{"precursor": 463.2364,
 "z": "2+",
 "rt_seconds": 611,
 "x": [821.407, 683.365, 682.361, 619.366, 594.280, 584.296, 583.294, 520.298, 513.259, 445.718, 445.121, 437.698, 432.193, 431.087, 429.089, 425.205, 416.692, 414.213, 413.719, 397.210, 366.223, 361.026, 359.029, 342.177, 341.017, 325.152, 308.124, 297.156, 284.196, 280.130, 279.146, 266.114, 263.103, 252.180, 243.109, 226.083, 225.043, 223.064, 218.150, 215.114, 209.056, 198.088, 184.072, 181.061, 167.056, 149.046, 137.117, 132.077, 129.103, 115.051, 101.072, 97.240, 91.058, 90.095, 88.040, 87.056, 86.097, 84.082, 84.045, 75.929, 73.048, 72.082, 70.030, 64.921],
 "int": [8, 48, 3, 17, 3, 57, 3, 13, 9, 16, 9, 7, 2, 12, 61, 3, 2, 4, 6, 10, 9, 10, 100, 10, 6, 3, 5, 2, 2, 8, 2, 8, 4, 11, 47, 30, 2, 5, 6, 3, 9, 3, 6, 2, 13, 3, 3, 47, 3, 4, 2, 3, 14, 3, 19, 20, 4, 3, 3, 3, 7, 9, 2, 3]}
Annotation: y2 252.18, y3 366.22, y4 513.26, y5 584.30, y6 683.37, b2 243.11, b3 342.18, y1-H2O 137.12, y5-CH4SO 520.30, y6-CH4SO 619.37, b2-NH3 226.08, b3-NH3 325.15, a1 87.06, a2 215.11, int. VAM[+15.9949]N 432.19, imm. V 72.08, imm. Q-NH3 84.05, imm. Q 101.07
Suggested sequence: NQVAM[+15.9949]NPK[+8.0142], near certain
Formula: C31[13C]6H64N10[15N]2O13S
Calculated mass: 924.4579 Da
Intensity explained: 39%
Bonds covered: 5 of 7
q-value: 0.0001
Protein match: Heat shock protein 68 (Hsp68, O97125)
Organism: Drosophila melanogaster
Order not shown by the fragments: N1-Q2, P7-K8

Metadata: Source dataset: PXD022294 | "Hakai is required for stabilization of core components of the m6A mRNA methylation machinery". The analysed material came from Drosophila melanogaster. Sample details: strain: S2R+; material: cells; silac mix: Hakai knockdown (heavy) vs lacZ control knockdown (light), forward. Digestion enzyme: trypsin. The mass spectrometer used was Q Exactive Plus, with HCD as the fragmentation method.